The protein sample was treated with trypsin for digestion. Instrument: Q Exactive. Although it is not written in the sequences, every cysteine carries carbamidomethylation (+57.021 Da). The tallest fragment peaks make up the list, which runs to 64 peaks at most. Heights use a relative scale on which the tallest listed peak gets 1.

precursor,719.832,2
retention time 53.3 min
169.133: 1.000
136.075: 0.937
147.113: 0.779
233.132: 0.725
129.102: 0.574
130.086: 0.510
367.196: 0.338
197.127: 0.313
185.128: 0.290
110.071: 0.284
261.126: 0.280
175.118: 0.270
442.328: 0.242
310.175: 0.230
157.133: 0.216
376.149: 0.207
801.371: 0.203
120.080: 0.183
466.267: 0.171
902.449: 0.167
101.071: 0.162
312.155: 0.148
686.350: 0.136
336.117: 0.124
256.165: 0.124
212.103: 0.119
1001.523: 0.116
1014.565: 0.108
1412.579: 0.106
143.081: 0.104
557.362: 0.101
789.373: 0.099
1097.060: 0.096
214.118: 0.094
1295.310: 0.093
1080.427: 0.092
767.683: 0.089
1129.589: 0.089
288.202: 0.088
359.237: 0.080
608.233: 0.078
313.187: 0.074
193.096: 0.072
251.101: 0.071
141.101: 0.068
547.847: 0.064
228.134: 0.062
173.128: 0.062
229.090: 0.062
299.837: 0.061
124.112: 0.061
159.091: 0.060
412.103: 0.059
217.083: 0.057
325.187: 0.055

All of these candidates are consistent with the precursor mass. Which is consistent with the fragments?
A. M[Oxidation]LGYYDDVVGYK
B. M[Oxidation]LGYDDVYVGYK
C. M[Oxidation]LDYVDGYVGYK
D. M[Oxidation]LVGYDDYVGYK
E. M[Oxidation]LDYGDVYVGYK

Option: C; peptide: M[Oxidation]LDYVDGYVGYK. b and y ions matched to peaks: 5 for A, 5 for B, 8 for C, 5 for D and 6 for E.

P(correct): 0.99
Peak labels:
mz,ion
147.11,y1
310.18,y2
367.20,y3
466.27,y4
686.35,y6
801.37,y7
261.13,b2
376.15,b3
129.10,y1-H2O
130.09,y1-NH3
197.13,b2-CH4SO
312.16,b3-CH4SO
233.13,a2
336.12,int. DGY
136.08,imm(Y)